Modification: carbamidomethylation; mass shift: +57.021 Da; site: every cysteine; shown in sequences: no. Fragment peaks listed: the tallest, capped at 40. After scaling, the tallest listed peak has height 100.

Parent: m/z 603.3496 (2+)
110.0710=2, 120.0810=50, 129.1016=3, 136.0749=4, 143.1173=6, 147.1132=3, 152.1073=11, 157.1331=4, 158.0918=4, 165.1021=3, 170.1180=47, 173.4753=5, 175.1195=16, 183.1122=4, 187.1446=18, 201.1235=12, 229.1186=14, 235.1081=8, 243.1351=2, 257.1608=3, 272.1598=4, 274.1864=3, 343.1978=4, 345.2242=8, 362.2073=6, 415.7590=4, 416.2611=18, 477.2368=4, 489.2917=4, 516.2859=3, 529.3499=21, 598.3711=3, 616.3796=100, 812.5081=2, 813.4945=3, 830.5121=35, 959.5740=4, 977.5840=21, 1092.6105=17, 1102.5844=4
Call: LDFK(+86.04)SLAAVR
Confidence: 90%
Next best: none
PTMs: hydroxyisobutyrylation on K4
Formula: C55H92N14O16
Calculated monoisotopic mass: 1204.6816 Da
Explained intensity: 74%
Bonds covered: 9 of 9
Protein match: Protein FAM151B (Fam151b, D3YUE4)
Residues: 102-111
Organism: Mus musculus
Precursor neutral mass: 1204.685 Da
Matched peaks: 120.0810 imm(F), 158.0918 y_1-NH3, 175.1195 y_1, 201.1235 a_2, 229.1186 b_2, 257.1608 y_2-NH3, 272.1598 internal-SLA, 274.1864 y_2, 343.1978 internal-SLAA, 345.2242 y_3, 362.2073 internal-FK(+86.04), 415.7590 y_7++, 416.2611 y_4, 477.2368 internal-DFK(+86.04), 489.2917 y_8++, 516.2859 b_9++, 529.3499 y_5, 598.3711 y_6-H2O, 616.3796 y_6, 812.5081 y_7-H2O, 813.4945 y_7-NH3, 830.5121 y_7, 959.5740 y_8-H2O, 977.5840 y_8, 1092.6105 y_9

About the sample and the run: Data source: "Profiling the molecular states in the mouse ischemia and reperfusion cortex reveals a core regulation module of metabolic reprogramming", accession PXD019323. Source organism: Mus musculus. For digestion, trypsin was used. Instrument: Q Exactive Plus; fragmentation: HCD.